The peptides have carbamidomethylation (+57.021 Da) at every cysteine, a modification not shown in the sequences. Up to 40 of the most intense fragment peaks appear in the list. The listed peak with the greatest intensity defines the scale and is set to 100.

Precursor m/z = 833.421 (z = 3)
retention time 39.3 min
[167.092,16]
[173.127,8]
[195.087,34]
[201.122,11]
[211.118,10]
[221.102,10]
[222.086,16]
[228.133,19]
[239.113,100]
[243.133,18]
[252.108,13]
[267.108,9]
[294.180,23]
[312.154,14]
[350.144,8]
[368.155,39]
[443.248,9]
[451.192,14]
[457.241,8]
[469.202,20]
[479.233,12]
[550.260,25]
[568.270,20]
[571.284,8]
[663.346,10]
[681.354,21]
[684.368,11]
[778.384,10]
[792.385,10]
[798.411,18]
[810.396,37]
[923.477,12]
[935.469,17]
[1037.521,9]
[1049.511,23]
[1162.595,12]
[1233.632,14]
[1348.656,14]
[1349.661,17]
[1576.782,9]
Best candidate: THETVLEINLDAINHNLNYFK
Conf.: firm
Modifications: none | Cleavages seen: 18 of 20 | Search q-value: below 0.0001 | From protein: Alanine racemase (Fjoh_1318, A5FKC2) | Protein's organism: Flavobacterium johnsoniae | Neutral mass: 2497.241 Da | Order not shown by the fragments: T1-H2, F20-K21
Ion assignments:
[167.092,16] <unknown>
[173.127,8] <internal TV-28>
[195.087,34] <unknown>
[201.122,11] <internal TV>
[211.118,10] <a(2)>
[221.102,10] <b(2)-18>
[222.086,16] <unknown>
[228.133,19] <internal IN>
[239.113,100] <b(2)>
[243.133,18] <internal LE>
[252.108,13] <internal NH>
[267.108,9] <internal HE>
[294.180,23] <y(2)>
[312.154,14] <unknown>
[350.144,8] <b(3)-18>
[368.155,39] <b(3)>
[443.248,9] <internal ETVL>
[451.192,14] <b(4)-18>
[457.241,8] <y(3)>
[469.202,20] <b(4)>
[479.233,12] <internal INHN>
[550.260,25] <b(5)-18>
[568.270,20] <b(5)>
[571.284,8] <y(4)>
[663.346,10] <b(6)-18>
[681.354,21] <b(6)>
[684.368,11] <y(5)>
[778.384,10] <unknown>
[792.385,10] <b(7)-18>
[798.411,18] <y(6)>
[810.396,37] <b(7)>
[923.477,12] <b(8)>
[935.469,17] <y(7)>
[1037.521,9] <b(9)>
[1049.511,23] <y(8)>
[1162.595,12] <y(9)>
[1233.632,14] <y(10)>
[1348.656,14] <y(11)>
[1349.661,17] <y(11) 13C>
[1576.782,9] <unknown>

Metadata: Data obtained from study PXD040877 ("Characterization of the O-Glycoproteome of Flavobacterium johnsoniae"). Species: Flavobacterium johnsoniae UW101. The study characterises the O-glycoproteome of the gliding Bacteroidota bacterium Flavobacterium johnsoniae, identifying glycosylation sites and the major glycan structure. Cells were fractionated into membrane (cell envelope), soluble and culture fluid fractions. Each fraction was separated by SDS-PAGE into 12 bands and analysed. The sample: strain: UW101; material: soluble fraction; extract: SDS-PAGE gel bands, trypsin digest. Peptides were produced with trypsin as the protease. Instrument = Orbitrap Fusion Lumos.